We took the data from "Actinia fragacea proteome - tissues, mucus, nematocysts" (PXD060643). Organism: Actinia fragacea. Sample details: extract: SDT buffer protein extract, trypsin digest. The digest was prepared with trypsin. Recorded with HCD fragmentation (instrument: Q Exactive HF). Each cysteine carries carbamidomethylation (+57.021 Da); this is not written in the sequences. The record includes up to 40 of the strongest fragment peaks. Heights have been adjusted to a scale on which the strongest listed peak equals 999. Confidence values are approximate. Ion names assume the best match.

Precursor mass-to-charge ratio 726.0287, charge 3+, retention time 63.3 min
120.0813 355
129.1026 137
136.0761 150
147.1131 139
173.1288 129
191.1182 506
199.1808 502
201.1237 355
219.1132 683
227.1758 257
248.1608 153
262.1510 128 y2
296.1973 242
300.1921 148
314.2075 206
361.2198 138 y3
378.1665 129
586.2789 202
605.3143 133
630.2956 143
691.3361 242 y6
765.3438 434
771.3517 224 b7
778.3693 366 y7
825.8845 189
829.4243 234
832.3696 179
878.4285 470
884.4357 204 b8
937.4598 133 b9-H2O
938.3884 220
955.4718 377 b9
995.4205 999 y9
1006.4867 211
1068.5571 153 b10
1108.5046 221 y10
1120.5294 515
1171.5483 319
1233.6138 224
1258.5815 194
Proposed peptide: TPTQDLDIALLGCSSQDVSR [99%]
Modified residues: only the fixed ones
Molecular formula: C89H150N26O35S
Calculated mass: 2175.0478 Da
Error: +7.6 ppm
Bonds covered: 9 of 19
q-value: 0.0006
Protein match: Heat shock protein homolog (LOC116303828, A0A6P8ISI5)
Residues: 81-100
Precursor neutral mass: 2175.064 Da
Stretches of unproven order: T1-D7, G12-C13, S15-D17, S19-R20